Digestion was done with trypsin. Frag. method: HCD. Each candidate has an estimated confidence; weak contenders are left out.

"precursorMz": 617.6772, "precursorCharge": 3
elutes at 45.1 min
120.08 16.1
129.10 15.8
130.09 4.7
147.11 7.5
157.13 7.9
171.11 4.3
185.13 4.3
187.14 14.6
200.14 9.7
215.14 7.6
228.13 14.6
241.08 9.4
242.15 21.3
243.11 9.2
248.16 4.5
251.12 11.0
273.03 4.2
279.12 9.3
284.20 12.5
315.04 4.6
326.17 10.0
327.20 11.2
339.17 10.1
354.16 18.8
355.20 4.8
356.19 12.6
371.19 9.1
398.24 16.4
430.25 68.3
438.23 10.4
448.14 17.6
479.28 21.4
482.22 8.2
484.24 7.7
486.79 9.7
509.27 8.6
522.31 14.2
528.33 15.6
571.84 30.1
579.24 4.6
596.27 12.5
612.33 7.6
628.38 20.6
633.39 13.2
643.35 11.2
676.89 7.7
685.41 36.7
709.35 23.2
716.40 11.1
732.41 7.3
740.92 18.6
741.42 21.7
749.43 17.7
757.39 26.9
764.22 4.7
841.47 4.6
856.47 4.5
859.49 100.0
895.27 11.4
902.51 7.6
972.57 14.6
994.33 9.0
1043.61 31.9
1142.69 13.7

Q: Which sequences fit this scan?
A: [Gln->pyro-Glu]-QELQNLVAIPEKEKTK (prob. 0.99)

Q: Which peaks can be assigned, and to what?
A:
859.49	y7
430.25	y7++
685.41	y12++
1043.61	y9
571.84	y10++
709.35	b6
741.42	y13-NH3++ 13C
242.15	int. LQ
628.38	y11++
354.16	b3
740.92	y13-NH3++
749.43	y13++
398.24	int. NLVA
129.10	y1-H2O
228.13	int. NL
972.57	y8
522.31	y9++
633.39	y5
356.19	int. LQN
284.20	int. LVA
596.27	b5
327.20	int. NLV
326.17	a3
486.79	y8++
200.14	int. NL-CO
241.08	b2
243.11	int. QN
371.19	int. ELQ
482.22	b4
157.13	int. AI-CO
484.24	int. PEKE
676.89	y12-NH3++
612.33	int. PEKEK
147.11	y1
355.20	int. PEK
130.09	y1-NH3
579.24	b5-NH3
841.47	y7-H2O
248.16	y2
171.11	int. VA
185.13	int. AI

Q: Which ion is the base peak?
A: m/z 859.49 is assigned as y7, that is, the last 7 residues (PEKEKTK), charge 1+.

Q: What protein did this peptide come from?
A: bMERB domain-containing protein 1 (BMERB1, Q96MC5), residues 92 to 107.

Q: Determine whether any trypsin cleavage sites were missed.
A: The missed-cleavage count is 2, with no cut after K12 and K14.